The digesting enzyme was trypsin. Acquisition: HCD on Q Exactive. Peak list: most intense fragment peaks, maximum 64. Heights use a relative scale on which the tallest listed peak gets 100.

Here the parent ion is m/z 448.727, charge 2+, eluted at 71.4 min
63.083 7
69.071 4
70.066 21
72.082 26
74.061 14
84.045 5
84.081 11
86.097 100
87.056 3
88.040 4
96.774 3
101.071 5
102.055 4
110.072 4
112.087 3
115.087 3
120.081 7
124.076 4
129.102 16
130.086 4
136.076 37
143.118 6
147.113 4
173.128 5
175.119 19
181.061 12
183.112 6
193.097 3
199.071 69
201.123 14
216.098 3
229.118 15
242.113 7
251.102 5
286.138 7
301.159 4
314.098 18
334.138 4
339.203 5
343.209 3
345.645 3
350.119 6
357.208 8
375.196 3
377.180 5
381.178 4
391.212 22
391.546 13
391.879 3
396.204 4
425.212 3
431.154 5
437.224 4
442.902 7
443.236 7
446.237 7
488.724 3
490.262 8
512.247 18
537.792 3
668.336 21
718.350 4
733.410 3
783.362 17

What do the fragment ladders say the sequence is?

The precursor has m/z 448.727 and charge 2+, which gives a neutral mass of 895.439 Da.

The y series is read from the C-terminus and starts from water plus a proton (19.018):
y1 175.119: +156.101 = R
y3 425.212: +250.093 = a gap (could be S + Y, in either order)
y4 512.247: +87.035 = S
y 668.336: +156.089 = a gap (could be R, or G + V, in either order)
y 783.362: +115.026 = maybe D
Whole peptide (MH+) minus the last y ion: 113.08 = L/I

Stepping through the b ions from the N-terminus, beginning from a proton (1.007):
b2 229.118: +228.111 = a gap (could be D + L/I, or E + V, or M + P, in either order)
b3 286.138: +57.020 = G

Given the precursor mass, the b ion at 286.138 and the y ion at 512.247 break bonds that are 99.07 apart: V

Result: L(115.026 Da)GVS(250.093 Da)R, incomplete where a mass is shown. L stands for leucine or isoleucine, which have the same mass.

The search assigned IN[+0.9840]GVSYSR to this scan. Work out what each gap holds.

- N[+0.9840]: calculated 115.027, observed 115.026
- YS: calculated 250.095, observed 250.093
Its calculated mass is 895.440 Da, and the precursor gives 895.439.

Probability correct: 0.99
Fragment assignments: 72.082 (immonium V), 86.097 (immonium L/I), 112.087 (immonium R-NH3), 136.076 (immonium Y), 175.119 (y1), 201.123 (a2), 229.118 (b2), 251.102 (SY internal), 286.138 (b3), 425.212 (y3), 512.247 (y4), 668.336 (y6), 783.362 (y7)